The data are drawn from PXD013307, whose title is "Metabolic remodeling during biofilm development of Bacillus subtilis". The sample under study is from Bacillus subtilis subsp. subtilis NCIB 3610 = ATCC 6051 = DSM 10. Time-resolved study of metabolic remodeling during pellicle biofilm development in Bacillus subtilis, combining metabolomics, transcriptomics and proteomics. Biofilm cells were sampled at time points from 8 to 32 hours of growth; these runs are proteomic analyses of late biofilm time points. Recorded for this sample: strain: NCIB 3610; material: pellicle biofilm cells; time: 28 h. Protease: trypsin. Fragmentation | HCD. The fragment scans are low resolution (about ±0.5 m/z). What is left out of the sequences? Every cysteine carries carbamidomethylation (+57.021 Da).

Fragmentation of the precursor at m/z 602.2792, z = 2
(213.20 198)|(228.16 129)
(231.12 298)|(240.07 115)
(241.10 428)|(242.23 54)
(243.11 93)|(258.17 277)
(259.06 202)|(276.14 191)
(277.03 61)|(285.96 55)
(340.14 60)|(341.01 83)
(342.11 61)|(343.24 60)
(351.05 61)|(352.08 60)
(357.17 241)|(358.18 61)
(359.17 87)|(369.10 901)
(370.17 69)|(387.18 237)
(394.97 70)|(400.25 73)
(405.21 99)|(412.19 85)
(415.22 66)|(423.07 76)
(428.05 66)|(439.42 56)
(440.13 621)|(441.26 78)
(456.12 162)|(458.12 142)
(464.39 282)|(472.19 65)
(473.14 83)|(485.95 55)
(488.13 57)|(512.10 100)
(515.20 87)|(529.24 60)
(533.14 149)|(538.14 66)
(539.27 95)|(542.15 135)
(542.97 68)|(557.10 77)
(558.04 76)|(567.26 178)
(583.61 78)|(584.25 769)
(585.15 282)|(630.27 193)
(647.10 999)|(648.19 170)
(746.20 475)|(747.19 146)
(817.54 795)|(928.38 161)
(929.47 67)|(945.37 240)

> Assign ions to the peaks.
276.14 -> y2, 405.21 -> y3, 533.14 -> y4, 647.10 -> y5, 746.20 -> y6, 817.54 -> y7, 945.37 -> y8, 473.14 -> y8^2, 387.18 -> b3, 458.12 -> b4, 557.10 -> b5, 928.38 -> b8, 258.17 -> y2-H2O, 515.20 -> y4-H2O, 630.27 -> y5-NH3, 241.10 -> b2-H2O, 369.10 -> b3-H2O, 440.13 -> b4-H2O, 539.27 -> b5-H2O, 231.12 -> a2, 359.17 -> a3, 648.19 -> y5 13C, 747.19 -> y6 13C, 929.47 -> b8 13C

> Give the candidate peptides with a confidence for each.
EEQAVNQEEK 0.99

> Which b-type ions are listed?
b3, b4, b5 and b8.

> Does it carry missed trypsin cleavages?
No missed sites.

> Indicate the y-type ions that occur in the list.
y2, y3, y4, y5, y6, y7 and y8.

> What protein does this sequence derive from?
Adapter protein MecA 1 (mecA, P37958), residues 114 to 123.